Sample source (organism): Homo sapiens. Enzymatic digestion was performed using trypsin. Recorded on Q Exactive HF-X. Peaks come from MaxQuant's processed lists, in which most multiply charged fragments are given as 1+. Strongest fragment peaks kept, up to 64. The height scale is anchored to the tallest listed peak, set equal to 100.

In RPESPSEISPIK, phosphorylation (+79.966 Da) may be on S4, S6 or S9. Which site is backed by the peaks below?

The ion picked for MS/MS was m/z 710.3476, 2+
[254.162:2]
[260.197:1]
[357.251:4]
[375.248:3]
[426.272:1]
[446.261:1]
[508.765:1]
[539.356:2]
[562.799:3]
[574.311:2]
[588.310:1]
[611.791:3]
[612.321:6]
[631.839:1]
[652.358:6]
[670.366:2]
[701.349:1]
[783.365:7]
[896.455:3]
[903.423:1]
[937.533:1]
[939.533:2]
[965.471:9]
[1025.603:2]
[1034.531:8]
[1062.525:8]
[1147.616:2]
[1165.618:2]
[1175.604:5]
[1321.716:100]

Judged by b7 at 783.365 and b8 at 896.455, the fit is to S9 and not to S6. With the modification on S9 there is a fit to b7 at 783.365 and b8 at 896.455; with it on S4 there is not. The modified site is S9, giving RPESPSEIS(ph)PIK.

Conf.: 99%
Labelled peaks:
| m/z | ion |
|---|---|
| 254.16 | b2 |
| 260.20 | y2 |
| 357.25 | y3 |
| 426.27 | y4-98 |
| 539.36 | y5-98 |
| 588.31 | b11-98^2 |
| 701.35 | p-18^2 |
| 783.37 | b7 |
| 896.46 | b8 |
| 965.47 | b9-98 |
| 1062.53 | b10-98 |
| 1165.62 | y11-98 |
| 1175.60 | b11-98 |